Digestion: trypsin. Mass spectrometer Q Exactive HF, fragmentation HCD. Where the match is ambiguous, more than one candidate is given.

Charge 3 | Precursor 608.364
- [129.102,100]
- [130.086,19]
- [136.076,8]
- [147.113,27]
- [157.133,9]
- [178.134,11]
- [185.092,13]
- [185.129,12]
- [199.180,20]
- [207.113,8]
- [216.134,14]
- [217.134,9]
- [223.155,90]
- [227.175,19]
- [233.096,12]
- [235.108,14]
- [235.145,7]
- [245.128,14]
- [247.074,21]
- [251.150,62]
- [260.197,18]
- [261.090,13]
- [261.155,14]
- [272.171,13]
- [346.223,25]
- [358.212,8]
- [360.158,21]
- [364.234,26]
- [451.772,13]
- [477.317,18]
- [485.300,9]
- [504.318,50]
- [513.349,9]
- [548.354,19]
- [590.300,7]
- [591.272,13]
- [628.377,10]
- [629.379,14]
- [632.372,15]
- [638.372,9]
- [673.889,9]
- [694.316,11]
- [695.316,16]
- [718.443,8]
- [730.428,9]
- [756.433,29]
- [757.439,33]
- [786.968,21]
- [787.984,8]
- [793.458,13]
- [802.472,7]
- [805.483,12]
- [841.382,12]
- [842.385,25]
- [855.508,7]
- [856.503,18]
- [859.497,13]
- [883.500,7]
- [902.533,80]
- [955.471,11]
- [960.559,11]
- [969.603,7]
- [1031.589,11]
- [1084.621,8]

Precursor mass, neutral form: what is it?
1822.070 Da; that is (m/z − 1.00728) times 3.

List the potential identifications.
HIIIATGSKPSTLPFIK
Match confidence: confident, 99%
Close rivals: -

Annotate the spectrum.
129.102 y1-H2O | 130.086 y1-NH3 | 147.113 y1 | 157.133 IA-CO internal | 185.092 PS internal | 185.129 IA internal | 199.180 II-CO internal | 216.134 SK internal | 217.134 PF-CO internal | 223.155 a2 | 227.175 II internal | 245.128 PF internal | 251.150 b2 | 260.197 y2 | 346.223 b3-H2O | 358.212 LPF internal | 364.234 b3 | 451.772 y8++ | 477.317 b4 | 504.318 y4 | 548.354 b5 | 638.372 y12++ | 673.889 y13++ | 718.443 y6 | 730.428 y14++ | 786.968 y15++ | 793.458 b8 | 805.483 y7 | 902.533 y8
Probably mixed in: MDLVQDLKPR (2+, m/z 607.83): 247.074 b2 | 272.171 y2 | 360.158 b3 | 513.349 y4 | 628.377 y5 | 756.433 y6 | 855.508 y7